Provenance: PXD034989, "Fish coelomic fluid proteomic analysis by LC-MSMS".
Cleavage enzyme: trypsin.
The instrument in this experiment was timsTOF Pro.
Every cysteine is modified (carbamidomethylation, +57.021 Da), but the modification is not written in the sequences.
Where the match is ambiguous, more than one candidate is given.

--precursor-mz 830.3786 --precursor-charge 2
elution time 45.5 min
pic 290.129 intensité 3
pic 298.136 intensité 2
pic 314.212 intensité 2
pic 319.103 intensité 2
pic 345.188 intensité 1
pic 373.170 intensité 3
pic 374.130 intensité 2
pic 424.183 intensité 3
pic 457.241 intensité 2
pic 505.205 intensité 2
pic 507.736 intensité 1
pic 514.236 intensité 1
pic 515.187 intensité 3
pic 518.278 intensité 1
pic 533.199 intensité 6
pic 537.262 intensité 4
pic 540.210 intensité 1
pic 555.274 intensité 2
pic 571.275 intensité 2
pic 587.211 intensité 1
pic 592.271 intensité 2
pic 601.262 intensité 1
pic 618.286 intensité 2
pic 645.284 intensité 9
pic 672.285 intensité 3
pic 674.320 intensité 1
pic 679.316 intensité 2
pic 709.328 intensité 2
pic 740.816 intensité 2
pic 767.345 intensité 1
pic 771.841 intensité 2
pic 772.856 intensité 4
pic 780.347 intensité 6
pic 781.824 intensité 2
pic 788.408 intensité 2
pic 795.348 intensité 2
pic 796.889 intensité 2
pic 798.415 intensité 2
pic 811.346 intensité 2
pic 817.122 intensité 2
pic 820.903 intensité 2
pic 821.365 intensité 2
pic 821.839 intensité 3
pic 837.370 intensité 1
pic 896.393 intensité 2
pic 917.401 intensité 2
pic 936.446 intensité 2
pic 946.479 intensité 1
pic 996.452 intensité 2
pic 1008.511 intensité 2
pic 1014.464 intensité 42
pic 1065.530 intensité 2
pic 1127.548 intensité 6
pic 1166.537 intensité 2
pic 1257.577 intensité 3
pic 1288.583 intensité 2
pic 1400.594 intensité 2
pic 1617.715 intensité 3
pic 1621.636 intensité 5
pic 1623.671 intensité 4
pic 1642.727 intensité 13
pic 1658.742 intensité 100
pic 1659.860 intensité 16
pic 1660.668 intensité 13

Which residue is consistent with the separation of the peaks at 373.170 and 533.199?
Between the peaks lies a gap of 160.029, matching cysteine (C) with carbamidomethylation, for which the residue mass is 160.031.

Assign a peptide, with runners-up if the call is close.
DGSLCIPHTSLCDGK
Posterior probability: 99%

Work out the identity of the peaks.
{"373.170": "b4", "505.205": "a5", "507.736": "y9^2+", "515.187": "b5-18", "533.199": "b5", "555.274": "y10-18^2+", "592.271": "y5", "679.316": "y6", "772.856": "y14^2+", "780.347": "y7", "821.365": "parent-18^2+", "917.401": "y8", "996.452": "y9-18", "1014.464": "y9", "1127.548": "y10"}

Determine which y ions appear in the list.
y5, y6, y7, y8, y9, y10 and y14.

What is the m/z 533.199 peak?
The ion b5 accounts for m/z 533.199: the first 5 residues (DGSLC), charge 1+.